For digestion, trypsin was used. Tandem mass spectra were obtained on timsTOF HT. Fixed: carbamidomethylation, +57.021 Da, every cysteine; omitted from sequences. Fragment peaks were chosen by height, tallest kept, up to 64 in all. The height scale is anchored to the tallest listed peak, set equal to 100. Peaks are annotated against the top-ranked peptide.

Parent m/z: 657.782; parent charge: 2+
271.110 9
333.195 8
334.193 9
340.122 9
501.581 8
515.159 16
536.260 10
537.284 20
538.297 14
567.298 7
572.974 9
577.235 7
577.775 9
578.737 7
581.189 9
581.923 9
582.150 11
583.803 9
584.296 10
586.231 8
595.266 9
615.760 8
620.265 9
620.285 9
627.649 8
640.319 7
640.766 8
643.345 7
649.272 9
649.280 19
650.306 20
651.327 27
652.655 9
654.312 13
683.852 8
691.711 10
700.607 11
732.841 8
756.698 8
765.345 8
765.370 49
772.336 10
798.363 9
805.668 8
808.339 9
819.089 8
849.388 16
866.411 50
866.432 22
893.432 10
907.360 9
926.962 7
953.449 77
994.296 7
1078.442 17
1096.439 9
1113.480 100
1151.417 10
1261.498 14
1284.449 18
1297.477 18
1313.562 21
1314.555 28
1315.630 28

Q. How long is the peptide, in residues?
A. Residues: 11.

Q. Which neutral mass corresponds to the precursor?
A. From (m/z − 1.00728) × 2 we get 1313.549 Da.

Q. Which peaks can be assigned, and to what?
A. 333.195 [y2]; 537.284 [y4]; 651.327 [y5]; 765.370 [y6]; 866.411 [y7]; 953.449 [y8]; 1113.480 [y9]; 849.388 [y7-NH3]; 1151.417 [b10-NH3]; 649.272 [p-NH3++]; 1314.555 [p]

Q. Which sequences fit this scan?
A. SNCSTNNGFWK
Estimated confidence: near certain

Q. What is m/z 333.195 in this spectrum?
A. For m/z 333.195, the assignment is y2: the last 2 residues (WK), charge 1+.

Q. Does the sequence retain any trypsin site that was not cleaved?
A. No, none.